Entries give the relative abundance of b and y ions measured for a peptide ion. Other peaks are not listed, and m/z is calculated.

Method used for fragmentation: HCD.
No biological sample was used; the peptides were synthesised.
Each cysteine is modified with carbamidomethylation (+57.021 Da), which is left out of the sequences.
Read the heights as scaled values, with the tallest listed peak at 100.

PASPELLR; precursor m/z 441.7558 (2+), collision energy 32
169.097	73	b_2
175.119	19	y_1
256.129	31	b_3
288.203	4	y_2
314.195	23	y_5++
357.711	4	y_6++
401.287	18	y_3
530.330	13	y_4
627.382	82	y_5
714.414	100	y_6
785.452	79	y_7

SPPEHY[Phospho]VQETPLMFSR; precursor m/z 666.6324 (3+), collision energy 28
175.119	8	y_1
185.092	13	b_2
262.151	1	y_2
375.702	34	y_6++
409.219	9	y_3
426.226	6	y_7++
445.676	2	b_7++
509.705	10	b_8++
540.260	22	y_4
574.226	14	b_9++
624.750	6	b_10++
653.344	14	y_5
750.397	100	y_6
794.355	5	y_12++
851.444	15	y_7
890.344	15	b_7
907.403	34	y_14++
980.487	13	y_8
1018.403	10	b_8
1108.546	5	y_9
1147.446	8	b_9
1248.493	7	b_10

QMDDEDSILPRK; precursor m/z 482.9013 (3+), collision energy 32
147.113	3	y_1
200.637	4	y_3++
257.179	8	y_4++
260.106	2	b_2
303.214	3	y_2
313.721	2	y_5++
357.237	8	y_6++
400.267	100	y_3
414.751	8	y_7++
479.272	9	y_8++
513.351	77	y_4
536.785	12	y_9++
594.299	25	y_10++
619.203	2	b_5
626.435	21	y_5
650.796	1	b_11++
659.819	3	y_11++
713.467	21	y_6
734.230	2	b_6
821.262	2	b_7
828.494	13	y_7
957.536	3	y_8